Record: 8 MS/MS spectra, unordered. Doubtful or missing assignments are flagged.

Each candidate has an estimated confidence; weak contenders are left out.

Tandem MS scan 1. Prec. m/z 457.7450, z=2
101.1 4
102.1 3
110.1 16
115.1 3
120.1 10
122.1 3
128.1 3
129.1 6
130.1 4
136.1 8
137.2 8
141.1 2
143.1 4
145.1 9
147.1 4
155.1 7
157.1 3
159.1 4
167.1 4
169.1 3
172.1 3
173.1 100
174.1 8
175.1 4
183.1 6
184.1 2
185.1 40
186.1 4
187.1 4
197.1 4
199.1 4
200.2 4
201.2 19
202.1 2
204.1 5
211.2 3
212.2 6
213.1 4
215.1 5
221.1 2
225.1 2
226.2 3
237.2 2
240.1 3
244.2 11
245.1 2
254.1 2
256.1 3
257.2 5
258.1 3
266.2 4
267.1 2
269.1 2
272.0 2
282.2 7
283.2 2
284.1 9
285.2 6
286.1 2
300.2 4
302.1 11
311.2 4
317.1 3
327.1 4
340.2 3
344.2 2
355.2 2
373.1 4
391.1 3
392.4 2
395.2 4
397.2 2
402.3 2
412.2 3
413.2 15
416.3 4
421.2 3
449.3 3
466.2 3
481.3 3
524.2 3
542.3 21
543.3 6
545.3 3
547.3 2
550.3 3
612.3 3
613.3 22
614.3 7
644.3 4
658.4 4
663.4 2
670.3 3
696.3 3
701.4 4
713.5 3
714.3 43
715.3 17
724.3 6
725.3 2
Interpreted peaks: 185.1 is y(1) +R(+10.01) | 300.2 is y(2) +D | 413.2 is y(3) +I | 542.3 is y(4) +E | 613.3 is y(5) +A | 714.3 is y(6) +T | 201.2 is b(2) +SL | 302.1 is b(3) +T | 373.1 is b(4) +A | 282.2 is y(2)-H2O | 524.2 is y(4)-H2O | 183.1 is b(2)-H2O | 284.1 is b(3)-H2O | 355.2 is b(4)-H2O | 173.1 is a(2) | 543.3 is y(4) 13C | 614.3 is y(5) 13C | 715.3 is y(6) 13C
Call: SLTAEIDR(+10.01) [99%]

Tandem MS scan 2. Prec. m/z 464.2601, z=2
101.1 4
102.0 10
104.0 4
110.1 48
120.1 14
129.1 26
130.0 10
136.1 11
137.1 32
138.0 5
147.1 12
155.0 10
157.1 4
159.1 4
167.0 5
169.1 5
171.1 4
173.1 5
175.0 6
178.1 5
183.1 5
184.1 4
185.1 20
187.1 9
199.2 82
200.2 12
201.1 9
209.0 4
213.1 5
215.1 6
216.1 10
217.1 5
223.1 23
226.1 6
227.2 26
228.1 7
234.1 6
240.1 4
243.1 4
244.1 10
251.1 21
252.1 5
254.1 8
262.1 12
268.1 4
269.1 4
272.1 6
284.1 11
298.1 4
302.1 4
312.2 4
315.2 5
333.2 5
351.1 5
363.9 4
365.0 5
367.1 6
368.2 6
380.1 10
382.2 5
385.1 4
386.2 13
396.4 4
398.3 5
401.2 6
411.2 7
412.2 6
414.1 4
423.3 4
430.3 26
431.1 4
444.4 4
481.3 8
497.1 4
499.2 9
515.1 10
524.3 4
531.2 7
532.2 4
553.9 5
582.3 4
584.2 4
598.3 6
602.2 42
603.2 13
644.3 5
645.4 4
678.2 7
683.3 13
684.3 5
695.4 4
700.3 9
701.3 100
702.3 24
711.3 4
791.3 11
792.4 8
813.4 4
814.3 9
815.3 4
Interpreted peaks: 185.1 is y(1) +R(+10.01) | 272.1 is y(2) +S | 386.2 is y(3) +N | 515.1 is y(4) +E | 602.2 is y(5) +S | 701.3 is y(6) +V | 814.3 is y(7) +I | 227.2 is b(2) +LI | 167.0 is y(1)-H2O | 254.1 is y(2)-H2O | 368.2 is y(3)-H2O | 683.3 is y(6)-H2O | 209.0 is b(2)-H2O | 524.3 is b(5)-H2O | 199.2 is a(2) | 298.1 is a(3) | 603.2 is y(5) 13C | 702.3 is y(6) 13C | 815.3 is y(7) 13C
Call: LIVSENSR(+10.01) [99%]

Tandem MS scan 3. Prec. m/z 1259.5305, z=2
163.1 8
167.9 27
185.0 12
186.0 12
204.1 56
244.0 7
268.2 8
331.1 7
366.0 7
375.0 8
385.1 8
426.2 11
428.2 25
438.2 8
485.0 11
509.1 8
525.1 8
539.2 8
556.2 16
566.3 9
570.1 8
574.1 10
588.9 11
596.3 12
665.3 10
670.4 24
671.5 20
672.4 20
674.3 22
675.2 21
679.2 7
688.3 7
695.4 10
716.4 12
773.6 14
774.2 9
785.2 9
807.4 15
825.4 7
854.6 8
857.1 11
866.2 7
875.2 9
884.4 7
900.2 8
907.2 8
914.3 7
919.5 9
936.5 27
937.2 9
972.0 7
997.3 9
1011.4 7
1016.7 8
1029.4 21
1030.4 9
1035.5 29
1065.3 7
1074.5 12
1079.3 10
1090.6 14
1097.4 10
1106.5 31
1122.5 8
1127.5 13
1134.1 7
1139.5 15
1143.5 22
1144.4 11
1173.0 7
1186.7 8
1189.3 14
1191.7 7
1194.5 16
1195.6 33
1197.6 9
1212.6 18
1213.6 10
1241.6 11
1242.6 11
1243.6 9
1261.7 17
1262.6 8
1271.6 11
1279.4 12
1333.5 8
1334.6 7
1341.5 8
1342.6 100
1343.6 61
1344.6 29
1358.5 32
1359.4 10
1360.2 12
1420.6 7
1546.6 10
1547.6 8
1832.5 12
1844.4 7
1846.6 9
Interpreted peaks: -
Call: unknown

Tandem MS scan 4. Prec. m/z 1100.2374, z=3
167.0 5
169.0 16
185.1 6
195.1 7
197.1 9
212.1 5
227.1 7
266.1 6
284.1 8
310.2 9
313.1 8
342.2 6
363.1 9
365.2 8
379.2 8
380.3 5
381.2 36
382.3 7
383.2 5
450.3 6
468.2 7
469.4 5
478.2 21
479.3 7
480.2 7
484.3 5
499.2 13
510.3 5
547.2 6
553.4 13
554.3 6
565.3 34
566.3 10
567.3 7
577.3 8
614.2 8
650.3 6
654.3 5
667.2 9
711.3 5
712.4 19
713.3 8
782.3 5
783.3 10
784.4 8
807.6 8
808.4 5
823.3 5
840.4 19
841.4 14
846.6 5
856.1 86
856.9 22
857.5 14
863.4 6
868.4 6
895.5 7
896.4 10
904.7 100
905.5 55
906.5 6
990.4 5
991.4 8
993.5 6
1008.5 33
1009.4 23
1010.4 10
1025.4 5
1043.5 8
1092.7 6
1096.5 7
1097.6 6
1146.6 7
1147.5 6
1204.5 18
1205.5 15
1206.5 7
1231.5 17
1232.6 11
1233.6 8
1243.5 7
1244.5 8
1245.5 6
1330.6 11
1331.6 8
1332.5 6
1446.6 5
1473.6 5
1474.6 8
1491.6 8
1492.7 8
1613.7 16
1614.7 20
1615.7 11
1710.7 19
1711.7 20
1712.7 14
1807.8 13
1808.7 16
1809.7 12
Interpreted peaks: 284.1 is y(2) +EK(+8.01) | 381.2 is y(3) +P | 468.2 is y(4) +S | 565.3 is y(5) +P | 712.4 is y(6) +F | 783.3 is y(7) +A | 896.4 is y(8) +L | 1043.5 is y(9) +F | 1231.5 is y(11) +ST | 1330.6 is y(12) +V | 1613.7 is y(15) +PAD | 807.6 is y(15) 2+ | 1710.7 is y(16) +P | 856.1 is y(16) 2+ | 1807.8 is y(17) +P | 904.7 is y(17) 2+ | 1146.6 is y(22) 2+ | 227.1 is b(2) +IL | 342.2 is b(3) +D | 654.3 is b(6) +PNT | 711.3 is b(7) +G | 840.4 is b(8) +E | 1008.5 is b(10) +PA | 1204.5 is b(12) +PV | 1491.6 is b(15) +LSS | 266.1 is y(2)-H2O | 363.1 is y(3)-H2O | 547.2 is y(5)-H2O | 895.5 is y(17)-H2O 2+ | 823.3 is b(8)-NH3 | 990.4 is b(10)-H2O | 1473.6 is b(15)-H2O | 553.4 is b(5) or b(11) 2+ | 382.3 is y(3) 13C | 566.3 is y(5) 13C | 713.3 is y(6) 13C | 1009.4 is b(10) 13C | 1205.5 is b(12) 13C | 1232.6 is y(11) 13C | 1331.6 is y(12) 13C | 1492.7 is b(15) 13C | 1711.7 is y(16) 13C | 1808.7 is y(17) 13C
Call: ILDPNTGEPAPVLSSPPPADVSTFLAFPSPEK(+8.01) [99%]

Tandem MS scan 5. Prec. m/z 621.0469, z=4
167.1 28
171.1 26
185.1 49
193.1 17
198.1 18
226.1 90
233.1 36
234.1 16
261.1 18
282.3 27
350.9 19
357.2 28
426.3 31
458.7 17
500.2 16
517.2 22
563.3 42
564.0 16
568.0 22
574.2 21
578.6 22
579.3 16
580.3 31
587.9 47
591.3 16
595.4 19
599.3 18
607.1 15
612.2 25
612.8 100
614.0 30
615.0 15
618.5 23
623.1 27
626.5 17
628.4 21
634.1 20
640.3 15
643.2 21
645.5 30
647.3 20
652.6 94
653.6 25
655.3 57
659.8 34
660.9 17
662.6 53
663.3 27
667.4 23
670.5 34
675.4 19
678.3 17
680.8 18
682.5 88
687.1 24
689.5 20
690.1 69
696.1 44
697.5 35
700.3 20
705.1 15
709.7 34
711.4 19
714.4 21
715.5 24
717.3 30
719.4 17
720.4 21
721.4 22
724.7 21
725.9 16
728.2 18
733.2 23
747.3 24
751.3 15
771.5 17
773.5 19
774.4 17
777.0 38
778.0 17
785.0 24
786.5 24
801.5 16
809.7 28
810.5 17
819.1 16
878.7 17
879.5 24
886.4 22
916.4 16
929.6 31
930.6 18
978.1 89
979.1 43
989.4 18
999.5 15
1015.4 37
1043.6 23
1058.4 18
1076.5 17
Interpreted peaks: 185.1 is y(1) +R(+10.01) | 426.3 is y(3) +LQ | 563.3 is y(4) +H | 700.3 is y(5) +H | 916.4 is y(7) +SE | 587.9 is y(9) 2+ +EE | 720.4 is y(11) 2+ +K(+8.01)E | 785.0 is y(12) 2+ +E | 929.6 is y(15) 2+ +TGM | 978.1 is y(16) 2+ +P | 1043.6 is y(17) 2+ +M | 696.1 is y(17) 3+ | 171.1 is b(2) +AV | 167.1 is y(1)-H2O | 682.5 is y(5)-H2O | 652.6 is y(10) 2+ or y(16) 3+
Call: AVPQMPTGMEK(+8.01)EEESEHHLQR(+10.01) [99%]

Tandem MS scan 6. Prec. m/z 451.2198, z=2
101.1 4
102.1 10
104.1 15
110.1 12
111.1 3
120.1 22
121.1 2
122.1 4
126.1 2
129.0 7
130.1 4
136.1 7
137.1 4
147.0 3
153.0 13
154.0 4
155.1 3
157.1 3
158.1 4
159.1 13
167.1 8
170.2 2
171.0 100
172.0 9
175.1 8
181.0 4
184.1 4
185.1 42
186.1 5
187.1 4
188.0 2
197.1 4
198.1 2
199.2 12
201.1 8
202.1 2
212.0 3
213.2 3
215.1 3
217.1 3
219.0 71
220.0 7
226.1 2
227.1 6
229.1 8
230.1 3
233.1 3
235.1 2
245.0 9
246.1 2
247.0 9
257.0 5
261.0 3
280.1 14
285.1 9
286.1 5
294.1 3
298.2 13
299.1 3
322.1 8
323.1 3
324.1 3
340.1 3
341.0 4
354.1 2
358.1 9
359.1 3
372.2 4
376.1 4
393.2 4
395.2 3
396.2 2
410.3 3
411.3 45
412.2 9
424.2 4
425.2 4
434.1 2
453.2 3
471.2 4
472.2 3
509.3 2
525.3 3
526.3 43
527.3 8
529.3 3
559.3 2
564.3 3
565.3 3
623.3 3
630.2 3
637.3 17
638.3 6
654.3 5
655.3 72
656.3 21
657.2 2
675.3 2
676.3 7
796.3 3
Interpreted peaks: 185.1 is y(1) +R(+10.01) | 298.2 is y(2) +L | 411.3 is y(3) +L | 526.3 is y(4) +D | 655.3 is y(5) +E | 247.0 is b(2) +DM | 376.1 is b(3) +E | 167.1 is y(1)-H2O | 280.1 is y(2)-H2O | 393.2 is y(3)-H2O | 509.3 is y(4)-NH3 | 637.3 is y(5)-H2O | 229.1 is b(2)-H2O | 358.1 is b(3)-H2O | 219.0 is a(2) | 104.1 is imm. M | 359.1 is b(3)-H2O 13C | 412.2 is y(3) 13C | 527.3 is y(4) 13C | 656.3 is y(5) 13C
Call: DMEDLLR(+10.01) [99%]

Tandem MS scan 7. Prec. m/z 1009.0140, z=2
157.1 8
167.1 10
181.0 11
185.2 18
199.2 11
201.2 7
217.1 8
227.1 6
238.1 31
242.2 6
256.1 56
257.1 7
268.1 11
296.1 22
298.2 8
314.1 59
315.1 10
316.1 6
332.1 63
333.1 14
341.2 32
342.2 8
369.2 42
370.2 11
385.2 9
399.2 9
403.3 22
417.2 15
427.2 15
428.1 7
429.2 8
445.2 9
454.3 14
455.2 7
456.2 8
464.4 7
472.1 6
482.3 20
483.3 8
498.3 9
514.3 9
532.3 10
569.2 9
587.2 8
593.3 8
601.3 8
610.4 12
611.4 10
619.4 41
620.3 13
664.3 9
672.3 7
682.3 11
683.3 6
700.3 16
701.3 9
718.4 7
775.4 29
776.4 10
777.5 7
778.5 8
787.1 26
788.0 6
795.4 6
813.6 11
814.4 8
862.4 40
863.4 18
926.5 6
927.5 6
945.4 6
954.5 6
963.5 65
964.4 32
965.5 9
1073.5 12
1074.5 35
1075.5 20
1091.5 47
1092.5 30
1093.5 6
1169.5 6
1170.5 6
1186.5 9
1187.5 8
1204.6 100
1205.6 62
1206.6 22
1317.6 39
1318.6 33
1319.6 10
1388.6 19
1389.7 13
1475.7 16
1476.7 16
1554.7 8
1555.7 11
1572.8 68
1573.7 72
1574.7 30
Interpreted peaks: 256.1 is y(2) +TK(+8.01) | 403.3 is y(3) +F | 532.3 is y(4) +E | 619.4 is y(5) +S | 718.4 is y(6) +V | 775.4 is y(7) +G | 862.4 is y(8) +S | 963.5 is y(9) +T | 482.3 is y(9) 2+ | 1091.5 is y(10) +Q | 1204.6 is y(11) +L | 1317.6 is y(12) +I | 1388.6 is y(13) +A | 1475.7 is y(14) +S | 1572.8 is y(15) +P | 787.1 is y(15) 2+ | 217.1 is b(2) +ES | 332.1 is b(3) +D | 445.2 is b(4) +L | 700.3 is b(7) +PSA | 926.5 is b(9) +IL | 238.1 is y(2)-H2O | 385.2 is y(3)-H2O | 945.4 is y(9)-H2O | 1073.5 is y(10)-H2O | 1074.5 is y(10)-NH3 | 1554.7 is y(15)-H2O | 1555.7 is y(15)-NH3 | 199.2 is b(2)-H2O | 314.1 is b(3)-H2O | 427.2 is b(4)-H2O | 682.3 is b(7)-H2O | 795.4 is b(8)-H2O | 417.2 is a(4) | 672.3 is a(7) | 514.3 is a(5) or y(4)-H2O | 601.3 is a(6) or y(5)-H2O | 620.3 is y(5) 13C | 683.3 is b(7)-H2O 13C | 701.3 is b(7) 13C | 776.4 is y(7) 13C | 863.4 is y(8) 13C | 964.4 is y(9) 13C | 1075.5 is y(10)-NH3 13C | 1092.5 is y(10) 13C | 1205.6 is y(11) 13C | 1318.6 is y(12) 13C | 1389.7 is y(13) 13C | 1476.7 is y(14) 13C | 1573.7 is y(15) 13C
Call: ESDLPSAILQTSGVSEFTK(+8.01) [99%]

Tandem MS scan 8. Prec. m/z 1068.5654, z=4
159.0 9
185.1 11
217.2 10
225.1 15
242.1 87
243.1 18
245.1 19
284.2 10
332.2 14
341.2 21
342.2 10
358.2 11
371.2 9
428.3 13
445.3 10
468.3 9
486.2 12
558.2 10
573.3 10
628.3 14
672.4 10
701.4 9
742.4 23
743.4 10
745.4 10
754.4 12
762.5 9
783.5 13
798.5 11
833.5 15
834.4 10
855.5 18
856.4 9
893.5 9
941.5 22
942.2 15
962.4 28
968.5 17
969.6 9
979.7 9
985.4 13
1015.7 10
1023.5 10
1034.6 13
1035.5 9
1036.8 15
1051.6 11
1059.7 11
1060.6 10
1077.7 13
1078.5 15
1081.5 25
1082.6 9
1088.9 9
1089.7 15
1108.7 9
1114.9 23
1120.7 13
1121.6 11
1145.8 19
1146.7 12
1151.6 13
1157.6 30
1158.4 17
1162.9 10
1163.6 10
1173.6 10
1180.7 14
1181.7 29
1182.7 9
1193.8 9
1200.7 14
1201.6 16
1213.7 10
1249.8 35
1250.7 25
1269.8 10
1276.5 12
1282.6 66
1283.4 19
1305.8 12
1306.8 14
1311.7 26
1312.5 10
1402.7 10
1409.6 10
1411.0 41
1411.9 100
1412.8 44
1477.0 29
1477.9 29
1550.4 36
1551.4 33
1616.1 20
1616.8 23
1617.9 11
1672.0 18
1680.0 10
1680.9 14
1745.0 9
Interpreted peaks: 284.2 is y(2) +EK(+8.01) | 468.3 is y(4) +AL | 754.4 is y(7) +QSA | 1409.6 is y(13) | 1015.7 is y(18) 2+ | 1145.8 is y(20) 2+ +IF | 1249.8 is y(22) 2+ +HA | 1411.0 is y(25) 2+ +PLL | 1477.0 is y(26) 2+ +M | 1550.4 is y(27) 2+ +F | 1616.1 is y(28) 2+ +M | 1680.0 is y(29) 2+ +Q | 242.1 is b(2) +IQ | 341.2 is b(3) +V | 428.3 is b(4) +S | 672.4 is b(6) +PF | 225.1 is b(2)-NH3 | 1023.5 is b(9)-H2O
Call: IQVSPFLQQMFMPLLHAIFEVLLR(+10.01)PAEENDQSAALEK(+8.01) [99%]

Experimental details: Organism: Homo sapiens. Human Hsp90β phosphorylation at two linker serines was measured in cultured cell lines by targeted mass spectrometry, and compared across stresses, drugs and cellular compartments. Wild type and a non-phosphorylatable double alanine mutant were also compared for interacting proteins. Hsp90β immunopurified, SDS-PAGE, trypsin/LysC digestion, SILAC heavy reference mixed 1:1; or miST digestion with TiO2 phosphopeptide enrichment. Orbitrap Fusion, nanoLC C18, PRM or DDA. Mass spectrometer used: Orbitrap Fusion. The fragment scans are low resolution (about ±0.5 m/z).